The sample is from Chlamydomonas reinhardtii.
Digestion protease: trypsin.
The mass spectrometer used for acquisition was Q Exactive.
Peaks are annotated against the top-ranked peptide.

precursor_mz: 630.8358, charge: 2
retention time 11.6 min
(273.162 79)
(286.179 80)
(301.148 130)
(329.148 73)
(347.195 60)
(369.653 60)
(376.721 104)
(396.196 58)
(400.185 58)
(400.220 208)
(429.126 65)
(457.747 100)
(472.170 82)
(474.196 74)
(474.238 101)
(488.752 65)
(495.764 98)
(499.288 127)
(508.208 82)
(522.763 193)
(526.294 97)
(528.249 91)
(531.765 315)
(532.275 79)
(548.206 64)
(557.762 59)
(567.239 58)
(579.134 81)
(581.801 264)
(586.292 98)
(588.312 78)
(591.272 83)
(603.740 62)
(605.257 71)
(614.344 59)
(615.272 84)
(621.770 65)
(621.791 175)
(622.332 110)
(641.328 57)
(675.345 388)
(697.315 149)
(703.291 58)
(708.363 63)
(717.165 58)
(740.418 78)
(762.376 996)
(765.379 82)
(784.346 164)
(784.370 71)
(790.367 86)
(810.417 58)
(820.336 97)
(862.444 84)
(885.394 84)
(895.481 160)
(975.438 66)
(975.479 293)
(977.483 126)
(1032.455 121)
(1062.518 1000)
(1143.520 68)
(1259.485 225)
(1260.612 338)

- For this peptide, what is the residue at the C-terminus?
  R, that is, arginine.

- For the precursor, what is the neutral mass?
  Computed: 1259.657 Da. Method: (m/z − 1.00728) × 2.

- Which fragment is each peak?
  286.18: b3, 400.22: b5, 499.29: b6, 522.76: y11-H2O++, 531.77: y11++, 588.31: y5, 675.35: y6, 762.38: y7, 975.48: y10, 1062.52: y11

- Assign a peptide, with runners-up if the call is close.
  VVSGGVSSEGVQR, 99%

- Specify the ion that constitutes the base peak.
  m/z 1062.518 represents y11, namely the last 11 residues (SGGVSSEGVQR), charge 1+.

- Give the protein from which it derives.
  Uncharacterized protein (CHLRE_02g147850v5, A0A2K3E3L7), residues 511 to 523.

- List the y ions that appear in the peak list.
  y5, y6, y7, y10 and y11.